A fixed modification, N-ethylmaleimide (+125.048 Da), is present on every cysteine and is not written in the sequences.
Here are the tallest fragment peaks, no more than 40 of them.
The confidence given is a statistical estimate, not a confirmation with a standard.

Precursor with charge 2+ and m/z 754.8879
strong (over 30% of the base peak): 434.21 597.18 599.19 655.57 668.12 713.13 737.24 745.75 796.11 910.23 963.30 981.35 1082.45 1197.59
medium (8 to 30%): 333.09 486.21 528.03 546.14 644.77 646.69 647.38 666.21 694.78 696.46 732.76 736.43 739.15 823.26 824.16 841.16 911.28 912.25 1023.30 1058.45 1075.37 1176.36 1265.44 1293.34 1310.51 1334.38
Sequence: VVLDTANGAAYTSAR
Chance of being right: 99%
Mods: none
Theoretical neutral mass: 1507.7631 Da
Mass error: -1.2 ppm
Intensity explained: 80%
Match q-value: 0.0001
Fragment ions:
333.09  y3
434.21  y4
528.03  b5
597.18  y5
599.19  b6
646.69  y13-H2O++
655.57  y13++
668.12  y6
713.13  b7
739.15  y7
745.75  precursor-H2O++
796.11  y8
823.26  b9-H2O
824.16  b9-H2O iso1
841.16  b9
910.23  y9
911.28  y9 iso1
912.25  b10
981.35  y10
1058.45  b11-NH3
1075.37  b11
1082.45  y11
1176.36  b12
1197.59  y12
1310.51  y13
1334.38  b14

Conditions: The protease here was trypsin. Spectra were acquired by CID fragmentation; the instrument was Orbitrap Fusion Lumos. Fragments were measured at unit resolution, so match them within 0.5 m/z.